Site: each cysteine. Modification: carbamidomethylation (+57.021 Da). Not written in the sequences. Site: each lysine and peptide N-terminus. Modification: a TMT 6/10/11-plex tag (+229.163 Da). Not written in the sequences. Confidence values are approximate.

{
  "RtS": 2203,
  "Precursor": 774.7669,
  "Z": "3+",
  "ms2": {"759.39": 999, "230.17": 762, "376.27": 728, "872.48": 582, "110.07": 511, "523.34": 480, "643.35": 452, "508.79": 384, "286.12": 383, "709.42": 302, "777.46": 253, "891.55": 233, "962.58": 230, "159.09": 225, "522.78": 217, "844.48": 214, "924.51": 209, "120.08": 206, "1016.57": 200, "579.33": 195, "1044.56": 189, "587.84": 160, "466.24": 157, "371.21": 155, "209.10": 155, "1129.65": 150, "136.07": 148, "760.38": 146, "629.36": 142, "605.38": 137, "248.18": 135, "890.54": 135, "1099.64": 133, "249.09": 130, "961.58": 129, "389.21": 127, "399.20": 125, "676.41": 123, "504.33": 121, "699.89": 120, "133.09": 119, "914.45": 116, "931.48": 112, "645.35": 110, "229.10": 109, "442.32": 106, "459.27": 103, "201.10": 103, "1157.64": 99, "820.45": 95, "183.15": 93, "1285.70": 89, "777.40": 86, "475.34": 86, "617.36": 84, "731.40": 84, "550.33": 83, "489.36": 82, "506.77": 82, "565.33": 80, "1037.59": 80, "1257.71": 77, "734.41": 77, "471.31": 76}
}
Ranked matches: {"DRFEPGILQLSQWFK": 0.99}
Modified residues: only the fixed ones; Formula: C104[13C]8H170N24[15N]2O27; Calculated monoisotopic mass: 2321.2938 Da; Matched intensity: 52%; Cleavages seen: 9 of 14; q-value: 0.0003; Residues whose order the peaks leave open: D1-E4, P5-G6, S11-Q12
Peak identities:
376.27	y(1)
523.34	y(2)
709.42	y(3)
924.51	y(5)
1037.59	y(6)
777.40	b(4)
389.21	b(4)^2
931.48	b(6)
466.24	b(6)^2
1044.56	b(7)
522.78	b(7)^2
1157.64	b(8)
579.33	b(8)^2
1285.70	b(9)
643.35	b(9)^2
699.89	b(10)^2
820.45	y(4)-17
759.39	b(4)-18
760.38	b(4)-17
914.45	b(6)-17
734.41	b(11)-18^2
1016.57	a(7)
1129.65	a(8)
1257.71	a(9)
120.08	imm(F)
159.09	imm(W)
230.17	cleaved tag

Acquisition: The peptides result from digestion with trypsin. Acquired with HCD fragmentation.